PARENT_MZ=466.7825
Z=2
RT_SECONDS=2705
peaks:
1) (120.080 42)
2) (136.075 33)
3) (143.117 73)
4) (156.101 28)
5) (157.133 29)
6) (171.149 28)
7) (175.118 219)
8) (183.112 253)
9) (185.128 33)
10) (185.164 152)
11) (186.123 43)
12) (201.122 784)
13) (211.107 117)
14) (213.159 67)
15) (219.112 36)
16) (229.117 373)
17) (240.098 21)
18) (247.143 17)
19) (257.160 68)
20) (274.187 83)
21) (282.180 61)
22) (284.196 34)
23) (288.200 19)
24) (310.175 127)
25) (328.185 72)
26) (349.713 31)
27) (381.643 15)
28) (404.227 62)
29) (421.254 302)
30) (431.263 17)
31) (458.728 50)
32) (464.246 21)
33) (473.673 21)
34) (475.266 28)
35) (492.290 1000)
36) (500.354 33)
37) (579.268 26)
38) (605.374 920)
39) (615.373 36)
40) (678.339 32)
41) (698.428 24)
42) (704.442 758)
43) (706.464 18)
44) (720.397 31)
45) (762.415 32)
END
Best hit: EVVLAFVR
Certainty: 99%
Other contenders: -
Mods: none
Precursor mass error: +1.4 ppm
Matched intensity: 85%
Protein's organism: Caenorhabditis elegans
Observed mass: 931.550 Da
Peak identities: 175.118 -> y1; 274.187 -> y2; 421.254 -> y3; 492.290 -> y4; 605.374 -> y5; 704.442 -> y6; 229.117 -> b2; 328.185 -> b3; 257.160 -> y2-17; 404.227 -> y3-17; 475.266 -> y4-17; 211.107 -> b2-18; 310.175 -> b3-18; 201.122 -> a2; 157.133 -> internal LA-28; 185.128 -> internal LA; 185.164 -> internal VL-28; 213.159 -> internal VL; 219.112 -> internal AF; 247.143 -> internal FV; 284.196 -> internal VLA; 431.263 -> internal VLAF; 120.080 -> immonium F

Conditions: Origin (species): Caenorhabditis elegans. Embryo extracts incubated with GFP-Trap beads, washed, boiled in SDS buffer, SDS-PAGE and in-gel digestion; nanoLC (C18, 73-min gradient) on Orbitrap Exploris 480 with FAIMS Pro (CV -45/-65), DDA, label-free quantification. Recorded for this sample: material: embryos; treatment: heat stress (26 °C); extract: GFP-Trap immunoprecipitation. The proteins underwent trypsin digestion. Run on Orbitrap Exploris 480, fragmented with HCD.